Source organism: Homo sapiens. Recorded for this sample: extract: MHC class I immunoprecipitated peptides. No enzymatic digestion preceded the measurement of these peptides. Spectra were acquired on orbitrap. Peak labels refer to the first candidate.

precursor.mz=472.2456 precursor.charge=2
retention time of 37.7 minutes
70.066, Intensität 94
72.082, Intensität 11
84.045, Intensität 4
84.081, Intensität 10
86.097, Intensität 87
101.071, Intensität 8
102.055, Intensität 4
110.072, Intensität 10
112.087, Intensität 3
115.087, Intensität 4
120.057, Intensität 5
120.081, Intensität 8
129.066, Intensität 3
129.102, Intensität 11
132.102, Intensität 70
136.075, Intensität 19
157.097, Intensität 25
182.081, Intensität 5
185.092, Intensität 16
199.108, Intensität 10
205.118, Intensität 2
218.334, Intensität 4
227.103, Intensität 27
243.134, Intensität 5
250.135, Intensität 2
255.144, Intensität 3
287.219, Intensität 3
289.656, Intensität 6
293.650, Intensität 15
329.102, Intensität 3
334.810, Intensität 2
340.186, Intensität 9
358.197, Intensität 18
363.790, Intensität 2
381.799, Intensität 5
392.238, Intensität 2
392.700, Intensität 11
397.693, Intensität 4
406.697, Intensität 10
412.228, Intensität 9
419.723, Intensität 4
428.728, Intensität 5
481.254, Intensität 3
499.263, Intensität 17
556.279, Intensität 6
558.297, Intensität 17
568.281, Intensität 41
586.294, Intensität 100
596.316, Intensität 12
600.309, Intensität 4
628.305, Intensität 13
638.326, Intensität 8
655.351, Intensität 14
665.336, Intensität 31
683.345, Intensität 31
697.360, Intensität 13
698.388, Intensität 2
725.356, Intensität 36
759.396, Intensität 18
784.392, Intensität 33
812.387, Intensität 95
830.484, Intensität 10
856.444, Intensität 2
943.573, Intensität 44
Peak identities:
- immonium P, 70.066
- immonium E-H2O, 84.045
- immonium L/I, 86.097
- immonium E, 102.055
- immonium R-NH3, 112.087
- y1, 132.102
- a2, 157.097
- b2, 185.092
- internal-PE-CO, 199.108
- internal-PE, 227.103
- y2-H2O, 243.134
- b5²⁺, 250.135
- b6²⁺, 293.650
- y3-H2O, 340.186
- y3, 358.197
- b8-H2O²⁺, 397.693
- b8²⁺, 406.697
- b4, 412.228
- y8-H2O²⁺, 419.723
- y8²⁺, 428.728
- b5-H2O, 481.254
- b5, 499.263
- a6, 558.297
- b6-H2O, 568.281
- b6, 586.294
- internal-PARSSP, 596.316
- a7, 655.351
- b7-H2O, 665.336
- b7, 683.345
- y7, 759.396
- a8, 784.392
- b8, 812.387
- y8, 856.444
Proposed peptides:
- SPARSSPEL (confidence 99%)
Monoisotopic mass: 942.4771 Da | Precursor error: -0.4 ppm | Bonds covered: 7 of 8 | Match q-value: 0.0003 | Protein: Epidermal growth factor receptor substrate 15 (EPS15, P42566) | Species: Homo sapiens | Neutral mass: 942.477 Da | Order not shown by the fragments: A3-R4